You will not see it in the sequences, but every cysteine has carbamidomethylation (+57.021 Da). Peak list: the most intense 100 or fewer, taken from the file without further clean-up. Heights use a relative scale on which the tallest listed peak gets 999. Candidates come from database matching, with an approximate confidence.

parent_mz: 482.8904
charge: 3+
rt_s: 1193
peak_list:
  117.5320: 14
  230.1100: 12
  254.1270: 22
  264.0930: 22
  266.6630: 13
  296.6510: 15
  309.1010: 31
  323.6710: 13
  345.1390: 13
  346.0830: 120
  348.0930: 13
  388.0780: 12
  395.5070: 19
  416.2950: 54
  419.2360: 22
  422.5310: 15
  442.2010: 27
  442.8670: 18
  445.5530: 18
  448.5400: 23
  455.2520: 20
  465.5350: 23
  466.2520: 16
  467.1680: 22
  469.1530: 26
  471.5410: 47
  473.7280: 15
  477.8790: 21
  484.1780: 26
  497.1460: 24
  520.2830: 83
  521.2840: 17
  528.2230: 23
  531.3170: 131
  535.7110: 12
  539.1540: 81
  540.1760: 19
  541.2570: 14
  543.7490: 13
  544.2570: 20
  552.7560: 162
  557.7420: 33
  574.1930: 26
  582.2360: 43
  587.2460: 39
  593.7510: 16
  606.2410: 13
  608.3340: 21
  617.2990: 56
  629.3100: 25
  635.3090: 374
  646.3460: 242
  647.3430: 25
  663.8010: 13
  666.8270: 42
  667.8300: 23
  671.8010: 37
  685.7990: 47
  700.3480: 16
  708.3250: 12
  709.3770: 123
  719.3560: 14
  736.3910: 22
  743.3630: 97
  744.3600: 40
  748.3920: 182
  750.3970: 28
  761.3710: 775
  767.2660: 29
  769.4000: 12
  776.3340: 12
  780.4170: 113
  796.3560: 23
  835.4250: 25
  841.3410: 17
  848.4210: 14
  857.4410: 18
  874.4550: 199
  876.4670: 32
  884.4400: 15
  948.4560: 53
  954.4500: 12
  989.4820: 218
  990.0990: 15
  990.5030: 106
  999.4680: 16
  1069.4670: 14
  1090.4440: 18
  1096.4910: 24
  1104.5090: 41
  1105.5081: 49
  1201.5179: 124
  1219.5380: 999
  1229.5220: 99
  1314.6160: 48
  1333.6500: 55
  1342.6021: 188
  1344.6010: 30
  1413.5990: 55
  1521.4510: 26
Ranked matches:
- NLDDDIDDDKLR (0.99)
Modifications: none | Molecular formula: C58H95N17O26 | Error: -9.7 ppm | Intensity explained: 53% | Backbone bonds with an ion: 8 of 11 | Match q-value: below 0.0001 | Residues whose order the peaks leave open: N1-L2, K10-R12
Fragment matches: 416.30 [y3]; 531.32 [y4]; 646.35 [y5]; 323.67 [y5²⁺]; 761.37 [y6]; 874.46 [y7]; 989.48 [y8]; 1104.51 [y9]; 552.76 [y9²⁺]; 1219.54 [y10]; 629.31 [y5-NH3]; 743.36 [y6-H2O]; 857.44 [y7-NH3]; 543.75 [y9-H2O²⁺]; 1201.52 [y10-H2O]; 1314.62 [y11-H2O]; 346.08 [internal DDD]; 744.36 [y6-H2O iso1]; 1105.51 [y9 iso1]

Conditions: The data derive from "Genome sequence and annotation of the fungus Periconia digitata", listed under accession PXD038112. The analysed material came from Periconia digitata. Protein digestion was performed with trypsin. Instrument used: timsTOF Pro.